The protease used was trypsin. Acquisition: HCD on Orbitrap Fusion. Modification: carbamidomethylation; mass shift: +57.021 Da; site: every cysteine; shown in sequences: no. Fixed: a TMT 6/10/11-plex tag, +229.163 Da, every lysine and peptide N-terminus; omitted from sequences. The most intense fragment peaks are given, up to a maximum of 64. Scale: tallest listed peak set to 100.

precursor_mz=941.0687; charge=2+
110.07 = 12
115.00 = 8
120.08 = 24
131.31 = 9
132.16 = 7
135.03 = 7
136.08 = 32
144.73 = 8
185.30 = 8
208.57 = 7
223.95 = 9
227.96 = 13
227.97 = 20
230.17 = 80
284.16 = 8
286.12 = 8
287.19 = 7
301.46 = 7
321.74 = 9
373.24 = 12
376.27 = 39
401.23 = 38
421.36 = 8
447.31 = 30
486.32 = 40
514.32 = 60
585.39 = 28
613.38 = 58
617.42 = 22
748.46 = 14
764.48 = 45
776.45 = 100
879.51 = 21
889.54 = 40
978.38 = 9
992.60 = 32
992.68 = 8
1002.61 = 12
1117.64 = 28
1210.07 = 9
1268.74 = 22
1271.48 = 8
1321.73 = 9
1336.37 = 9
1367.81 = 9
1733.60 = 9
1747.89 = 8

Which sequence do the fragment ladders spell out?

A neutral mass of 1880.123 Da follows from the precursor at m/z 941.0687 with charge 2+.

y series, C-terminal residue first, counted from water plus a proton (19.018):
y1 376.27: +357.25 = K(+229.16)
y2 447.31: +71.04 = A
y4 617.42: +170.11 = a gap that fits A + V, or G + L/I (order open)
y5 764.48: +147.06 = F
y6 879.51: +115.03 = D
y7 992.60: +113.09 = L/I
y9 1268.74: +276.14 = a gap that fits L/I + Y (order open)
y10 1367.81: +99.07 = V
From the last y ion to the whole peptide (MH+): 513.32 = a gap that fits Q + R, after taking off the terminal +229.16 (order open)

From the N-terminus, the b series, with one proton (1.007) as its origin:
b1 287.19: +286.18 = G with the terminal +229.16
b2 401.23: +114.04 = N
b3 514.32: +113.09 = L/I
b4 613.38: +99.06 = V
b5 776.45: +163.07 = Y
b6 889.54: +113.09 = L/I
b7 1002.61: +113.07 = L/I
b8 1117.64: +115.03 = D
b10 1321.73: +204.09 = a gap that fits F + G (order open)
The gap from the last b ion to the whole peptide (MH+, less water) is 541.39, which corresponds to an unassigned stretch

Between the cleavages of b 1321.73 and y 617.42, by the precursor mass: 57.01 = G
Between the cleavages of b 1321.73 and y 447.31, by the precursor mass: 113.10 = L/I

The matched sequence, GNLVYIIDFGLAK, has a theoretical mass of 1880.118 Da. These steps cannot tell L from I.

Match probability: 99%
Ion assignments: 376.27 = y1; 447.31 = y2; 617.42 = y4; 764.48 = y5; 879.51 = y6; 992.60 = y7; 1268.74 = y9; 1367.81 = y10; 287.19 = b1; 401.23 = b2; 514.32 = b3; 613.38 = b4; 776.45 = b5; 889.54 = b6; 1002.61 = b7; 1117.64 = b8; 1321.73 = b10; 373.24 = a2; 486.32 = a3; 585.39 = a4; 748.46 = a5; 120.08 = immonium F; 136.08 = immonium Y; 230.17 = tag ion